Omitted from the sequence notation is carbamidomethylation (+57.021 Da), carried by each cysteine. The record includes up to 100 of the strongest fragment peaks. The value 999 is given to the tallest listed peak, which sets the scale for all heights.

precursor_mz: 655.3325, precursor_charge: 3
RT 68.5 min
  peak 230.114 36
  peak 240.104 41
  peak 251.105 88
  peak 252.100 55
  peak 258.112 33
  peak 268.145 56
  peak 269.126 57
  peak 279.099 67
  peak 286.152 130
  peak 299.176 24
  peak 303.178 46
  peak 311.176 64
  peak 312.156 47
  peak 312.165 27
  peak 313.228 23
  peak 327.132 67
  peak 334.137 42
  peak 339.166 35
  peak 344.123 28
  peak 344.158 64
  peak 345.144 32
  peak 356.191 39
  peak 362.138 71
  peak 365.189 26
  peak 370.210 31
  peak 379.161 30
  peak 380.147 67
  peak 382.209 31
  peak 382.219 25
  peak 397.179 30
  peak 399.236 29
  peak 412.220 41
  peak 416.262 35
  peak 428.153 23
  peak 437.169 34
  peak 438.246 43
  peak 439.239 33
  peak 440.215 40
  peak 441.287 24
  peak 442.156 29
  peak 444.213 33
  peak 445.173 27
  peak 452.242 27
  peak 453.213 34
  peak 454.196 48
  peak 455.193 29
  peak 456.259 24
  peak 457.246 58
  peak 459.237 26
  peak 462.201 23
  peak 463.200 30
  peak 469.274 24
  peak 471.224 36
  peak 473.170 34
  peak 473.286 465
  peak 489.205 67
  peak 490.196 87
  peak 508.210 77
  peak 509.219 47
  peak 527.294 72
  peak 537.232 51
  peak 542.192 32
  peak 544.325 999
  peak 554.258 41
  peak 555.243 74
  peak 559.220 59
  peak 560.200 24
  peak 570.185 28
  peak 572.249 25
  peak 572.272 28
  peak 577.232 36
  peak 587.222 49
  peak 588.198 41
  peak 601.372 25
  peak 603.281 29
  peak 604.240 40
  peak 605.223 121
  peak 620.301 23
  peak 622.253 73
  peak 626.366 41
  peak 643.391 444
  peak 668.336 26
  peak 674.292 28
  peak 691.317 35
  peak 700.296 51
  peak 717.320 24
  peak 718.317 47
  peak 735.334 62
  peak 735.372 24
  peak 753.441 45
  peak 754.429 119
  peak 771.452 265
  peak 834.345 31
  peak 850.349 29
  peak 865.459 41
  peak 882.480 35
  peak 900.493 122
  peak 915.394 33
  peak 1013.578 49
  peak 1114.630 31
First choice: N(+0.98)YTQNIDTLEQVAGIQR, 0.98
Formula: C83H134N24O31
Monoisotopic mass: 1962.9647 Da
Precursor mass error: +5.6 ppm
Share of listed intensity explained: 62%
Cleavages seen: 14 of 16
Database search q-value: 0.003
Protein match: NAD-dependent protein deacetylase sirtuin-1 (SIRT1, Q96EB6)
Taxon: Homo sapiens
Observed mass: 1962.976 Da
Matched peaks:
303.178  y2 +QR
416.262  y3 +I
473.286  y4 +G
544.325  y5 +A
643.391  y6 +V
771.452  y7 +Q
900.493  y8 +E
1013.578  y9 +L
1114.630  y10 +T
279.099  b2 +N(+0.98)Y
380.147  b3 +T
508.210  b4 +Q
622.253  b5 +N
735.334  b6 +I
286.152  y2-NH3
399.236  y3-NH3
456.259  y4-NH3
527.294  y5-NH3
626.366  y6-NH3
754.429  y7-NH3
882.480  y8-H2O
362.138  b3-H2O
490.196  b4-H2O
604.240  b5-H2O
605.223  b5-NH3
717.320  b6-H2O
251.105  a2
230.114  int. TQ
258.112  int. EQ
344.158  int. TQN
370.210  int. AGIQ
444.213  int. NIDT
457.246  int. TQNI
471.224  int. QNID

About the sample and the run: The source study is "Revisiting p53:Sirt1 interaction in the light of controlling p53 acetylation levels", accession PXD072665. This one is from Homo sapiens. Experimental condition: material: recombinant Sirt1; treatment: DSBU cross-linking; extract: AspN and trypsin digest. For digestion, trypsin was used.